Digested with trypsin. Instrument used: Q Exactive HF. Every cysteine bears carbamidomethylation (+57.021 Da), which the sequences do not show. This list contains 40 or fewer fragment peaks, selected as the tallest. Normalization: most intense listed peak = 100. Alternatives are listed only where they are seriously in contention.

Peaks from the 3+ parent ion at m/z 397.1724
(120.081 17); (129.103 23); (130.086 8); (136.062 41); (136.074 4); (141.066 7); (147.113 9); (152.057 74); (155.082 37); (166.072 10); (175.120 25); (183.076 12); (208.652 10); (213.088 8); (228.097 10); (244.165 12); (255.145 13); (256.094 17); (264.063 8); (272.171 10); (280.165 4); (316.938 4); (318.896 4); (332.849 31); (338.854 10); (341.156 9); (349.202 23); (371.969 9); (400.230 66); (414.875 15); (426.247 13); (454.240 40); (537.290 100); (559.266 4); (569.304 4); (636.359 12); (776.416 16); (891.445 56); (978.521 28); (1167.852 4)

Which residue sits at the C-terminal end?
Arginine, i.e. R.

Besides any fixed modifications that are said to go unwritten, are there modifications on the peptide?
Yes; phosphorylation on S4.

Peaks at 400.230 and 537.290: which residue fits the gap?
The separation is 137.060, consistent with histidine (H) at residue mass 137.059.

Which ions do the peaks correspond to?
[(537.290, "y5"), (400.230, "y4"), (891.445, "y9-H3PO4"), (175.120, "y1"), (776.416, "y8-H3PO4"), (255.145, "y2-NH3"), (636.359, "y6"), (183.076, "b2-H2O"), (272.171, "y2")]

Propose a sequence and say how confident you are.
EADS[+79.9663]AVHGAPR (99%)

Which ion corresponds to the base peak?
m/z: 537.290 | Ion: y5 | Description: the last 5 residues (HGAPR), charge 1+

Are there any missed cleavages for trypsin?
Missed sites: 0.

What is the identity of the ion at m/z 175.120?
m/z 175.120 is assigned as y1, that is, the last residue (R), charge 1+.